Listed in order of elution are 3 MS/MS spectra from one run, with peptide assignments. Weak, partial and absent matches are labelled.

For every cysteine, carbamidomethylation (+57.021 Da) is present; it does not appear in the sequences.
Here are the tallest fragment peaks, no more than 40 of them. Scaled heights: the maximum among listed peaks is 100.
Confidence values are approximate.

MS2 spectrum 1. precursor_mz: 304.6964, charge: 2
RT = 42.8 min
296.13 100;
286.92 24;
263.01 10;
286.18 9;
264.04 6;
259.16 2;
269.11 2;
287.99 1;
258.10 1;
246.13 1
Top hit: no reliable match

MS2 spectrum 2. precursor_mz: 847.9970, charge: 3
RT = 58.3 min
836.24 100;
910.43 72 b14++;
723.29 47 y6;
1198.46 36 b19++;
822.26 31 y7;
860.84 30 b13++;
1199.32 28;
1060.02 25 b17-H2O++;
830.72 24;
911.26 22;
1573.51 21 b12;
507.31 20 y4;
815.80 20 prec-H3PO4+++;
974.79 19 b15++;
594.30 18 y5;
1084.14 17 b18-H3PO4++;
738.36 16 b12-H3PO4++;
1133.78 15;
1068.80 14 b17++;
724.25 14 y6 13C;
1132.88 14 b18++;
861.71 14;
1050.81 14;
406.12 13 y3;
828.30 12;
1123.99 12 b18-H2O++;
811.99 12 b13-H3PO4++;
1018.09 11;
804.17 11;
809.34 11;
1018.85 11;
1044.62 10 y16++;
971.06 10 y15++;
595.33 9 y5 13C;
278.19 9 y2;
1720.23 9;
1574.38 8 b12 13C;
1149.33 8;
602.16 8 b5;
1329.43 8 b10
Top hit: VQLNFS(ph)DS(ph)DYEDFVESTQMK - high; or VQLNFSDS(ph)DY(ph)EDFVESTQMK - very low; or VQLNFS(ph)DSDY(ph)EDFVESTQMK - very low
The fragments leave the site open.
Elemental formula: C103H154N24O45P2S
Protein match: Predicted gene, 61610 (Gm61610, A0ABA7IXF1)

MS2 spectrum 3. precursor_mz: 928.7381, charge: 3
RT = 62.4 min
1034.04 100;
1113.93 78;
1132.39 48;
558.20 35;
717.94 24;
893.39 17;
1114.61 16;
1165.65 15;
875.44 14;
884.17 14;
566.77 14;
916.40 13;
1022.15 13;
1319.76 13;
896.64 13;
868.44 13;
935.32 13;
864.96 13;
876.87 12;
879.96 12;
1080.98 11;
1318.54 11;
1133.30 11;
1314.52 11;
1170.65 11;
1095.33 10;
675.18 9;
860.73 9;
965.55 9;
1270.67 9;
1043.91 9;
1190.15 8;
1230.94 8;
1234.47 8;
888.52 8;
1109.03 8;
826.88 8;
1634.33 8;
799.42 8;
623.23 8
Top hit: no peptide assigned

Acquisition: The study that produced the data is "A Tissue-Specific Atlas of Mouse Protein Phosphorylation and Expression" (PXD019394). Sample: Mus musculus. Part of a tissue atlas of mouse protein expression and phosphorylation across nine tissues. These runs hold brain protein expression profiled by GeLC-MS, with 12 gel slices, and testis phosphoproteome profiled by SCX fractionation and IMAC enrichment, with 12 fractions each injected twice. Conditions of this sample: run type: fraction series; material: testis; extract: phosphopeptides, SCX-IMAC enrichment; fraction: 2. Digestion of the proteins employed trypsin. Instrument used: LTQ Orbitrap. Fragmentation used: CID. Expect fragment mass errors of up to 0.5 m/z.